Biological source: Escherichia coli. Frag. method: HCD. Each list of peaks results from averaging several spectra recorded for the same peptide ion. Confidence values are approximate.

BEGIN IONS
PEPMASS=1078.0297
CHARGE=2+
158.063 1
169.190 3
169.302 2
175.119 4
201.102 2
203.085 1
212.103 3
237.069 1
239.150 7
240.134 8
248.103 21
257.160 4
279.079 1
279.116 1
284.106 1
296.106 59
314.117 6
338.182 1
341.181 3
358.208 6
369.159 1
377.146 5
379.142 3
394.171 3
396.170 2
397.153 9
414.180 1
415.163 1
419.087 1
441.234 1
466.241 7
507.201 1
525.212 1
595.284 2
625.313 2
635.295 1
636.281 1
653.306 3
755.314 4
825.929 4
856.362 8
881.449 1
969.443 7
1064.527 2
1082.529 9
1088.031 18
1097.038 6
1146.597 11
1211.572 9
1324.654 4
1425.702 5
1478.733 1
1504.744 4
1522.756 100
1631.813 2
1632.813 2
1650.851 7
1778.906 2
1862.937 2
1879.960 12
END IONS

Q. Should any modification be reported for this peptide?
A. Yes, record oxidation on M1 and carbamidomethylation on C13.

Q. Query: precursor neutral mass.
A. Using (m/z − 1.00728) × 2, the mass is 2154.045 Da.

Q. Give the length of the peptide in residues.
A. 18 residues.

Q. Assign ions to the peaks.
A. {"y1": 175.119, "y2": 338.182, "y4": 466.241, "y5": 595.284, "y6": 755.314, "y7": 856.362, "y8": 969.443, "y9": 1082.529, "y10": 1211.572, "y11": 1324.654, "y12": 1425.702, "y13": 1522.756, "y14": 1650.851, "y14++": 825.929, "y15": 1778.906, "y16": 1879.960, "b3": 377.146, "y9-H2O": 1064.527, "y13-H2O": 1504.744, "y15-NH3++": 881.449, "y16-NH3": 1862.937, "b2-CH4SO": 212.103, "int(QK)": 257.160, "int(TQK)": 358.208, "int(PTLE)": 441.234}

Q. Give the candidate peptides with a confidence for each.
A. M[+15.9949]QTQKPTLELLTC[+57.0215]EGAYR (prob. 99%)